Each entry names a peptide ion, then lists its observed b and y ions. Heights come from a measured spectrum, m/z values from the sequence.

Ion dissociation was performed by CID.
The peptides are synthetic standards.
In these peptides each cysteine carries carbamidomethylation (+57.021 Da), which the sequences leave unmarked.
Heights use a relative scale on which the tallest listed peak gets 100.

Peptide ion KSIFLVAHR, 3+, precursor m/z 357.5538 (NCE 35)
[156.593, 9][y2(2+)] [175.119, 25][y1] [192.111, 17][y3(2+)] [241.645, 33][y4(2+)] [295.189, 5][b5(2+)] [298.187, 6][y5(2+)] [312.178, 30][y2] [329.218, 6][b3]
[344.723, 9][b6(2+)] [371.722, 9][y6(2+)] [380.242, 2][b7(2+)] [383.215, 100][y3] [428.264, 11][y7(2+)] [448.771, 3][b8(2+)] [471.780, 67][y8(2+)] [476.287, 24][b4]
[482.283, 33][y4] [589.371, 36][b5] [595.367, 4][y5] [688.439, 6][b6] [742.436, 4][y6]

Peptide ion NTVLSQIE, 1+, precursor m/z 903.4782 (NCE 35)
[261.145, 1][y2] [315.166, 4][b3] [389.203, 3][y3] [428.250, 12][b4] [476.235, 9][y4] [515.282, 7][b5] [589.319, 8][y5] [643.341, 24][b6]
[688.388, 7][y6] [756.425, 100][b7] [789.435, 2][y7]

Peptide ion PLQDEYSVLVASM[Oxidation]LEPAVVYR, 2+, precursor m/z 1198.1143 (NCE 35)
[338.182, 2][y2] [339.203, 2][b3] [437.251, 16][y3] [454.230, 10][b4] [536.319, 6][y4] [583.272, 9][b5] [607.356, 3][y5] [626.324, 2][y11(2+)]
[704.409, 100][y6] [732.400, 3][y13(2+)] [746.336, 13][b6] [825.450, 3][y15(2+)] [833.452, 35][y7] [906.982, 4][y16(2+)] [932.436, 11][b8] [946.536, 23][y8]
[971.503, 3][y17(2+)] [1045.520, 24][b9] [1093.571, 20][y9] [1144.589, 37][b10] [1149.588, 8][y20(2+)] [1180.603, 84][y10] [1215.626, 10][b11] [1251.640, 82][y11]
[1302.658, 6][b12] [1350.709, 40][y12] [1449.693, 5][b13] [1463.793, 41][y13] [1562.861, 22][y14] [1649.893, 13][y15] [1691.820, 48][b15] [1788.872, 1][b16]
[1812.956, 3][y16] [1859.910, 2][b17] [1941.999, 2][y17] [1958.978, 16][b18]

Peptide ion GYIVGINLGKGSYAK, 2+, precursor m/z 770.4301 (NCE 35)
[221.092, 3][b2] [334.176, 26][b3] [355.695, 4][y7(2+)] [381.213, 6][y3] [412.237, 3][y8(2+)] [433.245, 8][b4] [468.245, 4][y4] [469.259, 4][y9(2+)]
[490.266, 10][b5] [508.300, 4][b10(2+)] [525.267, 22][y5] [525.801, 6][y10(2+)] [536.811, 3][b11(2+)] [554.311, 26][y11(2+)] [580.327, 4][b12(2+)] [603.350, 49][b6]
[653.362, 13][y6] [660.388, 33][y13(2+)] [661.859, 6][b13(2+)] [697.377, 13][b14(2+)] [710.383, 37][y7] [717.393, 10][b7] [741.919, 32][y14(2+)] [823.467, 18][y8]
[830.477, 9][b8] [887.499, 5][b9] [937.510, 71][y9] [1015.594, 5][b10] [1050.594, 19][y10] [1072.615, 5][b11] [1107.616, 100][y11] [1159.647, 10][b12]
[1206.684, 24][y12] [1319.768, 3][y13] [1322.710, 10][b13] [1393.747, 14][b14]

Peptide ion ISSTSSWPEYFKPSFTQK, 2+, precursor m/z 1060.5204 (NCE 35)
[376.219, 2][y3] [523.287, 1][y4] [610.320, 1][y5] [686.351, 4][y11(2+)] [707.372, 30][y6] [749.346, 3][b7] [779.390, 5][y12(2+)] [822.906, 2][y13(2+)]
[835.467, 14][y7] [866.422, 5][y14(2+)] [916.946, 3][y15(2+)] [960.462, 8][y16(2+)] [975.442, 2][b9] [982.536, 9][y8] [1003.978, 5][y17(2+)] [1138.505, 1][b10]
[1145.599, 9][y9] [1274.642, 3][y10] [1285.573, 2][b11] [1371.694, 100][y11] [1413.668, 4][b12] [1557.774, 8][y12] [1644.806, 4][y13] [1731.838, 2][y14]
[1744.822, 2][b15] [1845.869, 1][b16]

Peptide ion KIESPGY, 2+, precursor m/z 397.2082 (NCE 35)
[182.081, 38][y1] [239.103, 12][y2] [242.186, 37][b2] [306.671, 10][b6(2+)] [336.155, 100][y3] [371.229, 10][b3] [423.187, 9][y4] [458.261, 20][b4]
[552.230, 33][y5] [555.314, 9][b5] [612.335, 37][b6]

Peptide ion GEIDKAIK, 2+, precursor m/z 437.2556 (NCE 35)
[147.113, 19][y1] [187.071, 34][b2] [260.197, 7][y2] [272.142, 4][b5(2+)] [300.155, 7][b3] [331.234, 13][y3] [344.224, 100][y6(2+)] [364.203, 3][b7(2+)]
[408.745, 6][y7(2+)] [415.182, 20][b4] [459.329, 33][y4] [543.277, 6][b5] [574.356, 62][y5] [614.314, 10][b6] [687.440, 80][y6] [727.398, 50][b7]

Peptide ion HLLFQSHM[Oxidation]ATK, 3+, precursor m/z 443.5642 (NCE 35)
[147.113, 8][y1] [248.160, 4][y2] [251.150, 56][b2] [302.150, 12][y5(2+)] [319.198, 4][y3] [320.184, 4][b5(2+)] [345.666, 20][y6(2+)] [364.234, 16][b3]
[409.695, 12][y7(2+)] [432.230, 48][b7(2+)] [466.233, 20][y4] [483.229, 28][y8(2+)] [505.747, 16][b8(2+)] [511.303, 24][b4] [539.771, 100][y9(2+)] [541.266, 24][b9(2+)]
[591.790, 24][b10(2+)] [596.313, 60][y10(2+)] [603.292, 20][y5] [639.361, 12][b5] [690.324, 28][y6] [726.393, 8][b6] [818.383, 4][y7]

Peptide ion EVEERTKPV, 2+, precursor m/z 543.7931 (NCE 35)
[215.139, 90][y2] [229.118, 4][b2] [300.695, 1][y5(2+)] [343.234, 5][y3] [358.161, 3][b3] [365.216, 8][y6(2+)] [429.738, 13][y7(2+)] [436.727, 1][b7(2+)]
[444.282, 15][y4] [479.272, 20][y8(2+)] [485.254, 32][b8(2+)] [487.203, 4][b4] [600.383, 8][y5] [643.305, 3][b5] [729.425, 13][y6] [744.352, 4][b6]
[858.468, 18][y7] [872.447, 100][b7]